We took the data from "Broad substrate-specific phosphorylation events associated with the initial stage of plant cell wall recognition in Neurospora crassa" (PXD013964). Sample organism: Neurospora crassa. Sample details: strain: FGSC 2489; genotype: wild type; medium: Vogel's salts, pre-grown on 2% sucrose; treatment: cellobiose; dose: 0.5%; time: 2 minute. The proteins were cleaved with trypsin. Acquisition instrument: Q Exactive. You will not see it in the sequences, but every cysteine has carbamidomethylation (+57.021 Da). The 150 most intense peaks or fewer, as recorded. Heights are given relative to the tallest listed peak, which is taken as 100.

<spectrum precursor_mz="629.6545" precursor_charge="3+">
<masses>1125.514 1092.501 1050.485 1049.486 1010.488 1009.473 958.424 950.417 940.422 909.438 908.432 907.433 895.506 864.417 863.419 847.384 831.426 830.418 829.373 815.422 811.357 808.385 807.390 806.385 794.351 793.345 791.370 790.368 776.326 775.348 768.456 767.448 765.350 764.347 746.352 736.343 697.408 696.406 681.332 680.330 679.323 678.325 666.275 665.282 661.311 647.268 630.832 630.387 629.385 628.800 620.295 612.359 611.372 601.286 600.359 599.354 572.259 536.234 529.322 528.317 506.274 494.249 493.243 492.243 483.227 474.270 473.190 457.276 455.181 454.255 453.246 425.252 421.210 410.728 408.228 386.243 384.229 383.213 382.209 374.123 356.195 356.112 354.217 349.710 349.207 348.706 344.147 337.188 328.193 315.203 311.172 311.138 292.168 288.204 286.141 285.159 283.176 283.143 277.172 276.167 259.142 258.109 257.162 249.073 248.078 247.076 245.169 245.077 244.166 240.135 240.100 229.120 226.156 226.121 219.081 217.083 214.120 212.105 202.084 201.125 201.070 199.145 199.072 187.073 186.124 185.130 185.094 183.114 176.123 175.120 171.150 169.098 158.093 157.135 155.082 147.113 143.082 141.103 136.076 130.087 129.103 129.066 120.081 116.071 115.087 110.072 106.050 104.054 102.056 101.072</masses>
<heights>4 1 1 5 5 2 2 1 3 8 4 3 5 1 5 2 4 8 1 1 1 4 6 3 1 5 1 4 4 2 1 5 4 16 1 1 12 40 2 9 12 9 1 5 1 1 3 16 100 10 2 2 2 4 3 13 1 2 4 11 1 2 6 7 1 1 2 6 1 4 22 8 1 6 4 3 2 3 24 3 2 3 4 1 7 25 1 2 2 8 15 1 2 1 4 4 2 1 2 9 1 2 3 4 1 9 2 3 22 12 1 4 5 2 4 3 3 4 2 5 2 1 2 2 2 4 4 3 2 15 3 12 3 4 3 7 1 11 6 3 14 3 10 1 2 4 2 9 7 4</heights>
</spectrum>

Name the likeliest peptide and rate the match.
YKEDEVVEGAAPAAAAAPK, 0.99

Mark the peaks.
y8 at 696.406; y8++ at 348.706; int(PAAAA) at 382.209; int(PAAAAA) at 453.246; y2 at 244.166; b6 at 764.347; int(AAPA) at 311.172; y1-H2O at 129.103; y7 at 599.354; int(AAP) at 240.135; y8 isotope at 697.408; y6 at 528.317; y3 at 315.203; imm(E) at 102.056; y8++ isotope at 349.207; y1 at 147.113; imm(Y) at 136.076; y5 at 457.276; b5 at 665.282; b7 at 863.419; y9 at 767.448; y11 at 895.506; b9 at 1049.486; y2-H2O at 226.156; y6 isotope at 529.322; int(AAAA) at 285.159; b6 isotope at 765.350; int(VEG) at 286.141; int(EDE-H2O) at 356.112; int(EDE) at 374.123; y4 at 386.243; int(PAAAA) isotope at 383.213; y7 isotope at 600.359; int(AAA) at 214.120; y1-NH3 at 130.087; int(EDEV) at 473.190; int(EGA) at 258.109; b2 at 292.168; b4 at 536.234; y9++ at 384.229; y2 isotope at 245.169; b6-H2O at 746.352; b3 at 421.210; y9 isotope at 768.456; int(EGA-H2O) at 240.100; b7 isotope at 864.417; int(DEV) at 344.147; b5-H2O at 647.268; y8++ 2nd isotope at 349.710; b9 isotope at 1050.485

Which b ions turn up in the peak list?
b2, b3, b4, b5, b6, b7 and b9.

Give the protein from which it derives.
Leucine--tRNA ligase, cytoplasmic (leu-6, P10857), residues 149 to 167.

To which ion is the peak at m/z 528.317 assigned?
m/z 528.317 is labelled y6, which refers to the last 6 residues (AAAAPK), charge 1+.

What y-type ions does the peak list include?
y1, y2, y3, y4, y5, y6, y7, y8, y9 and y11.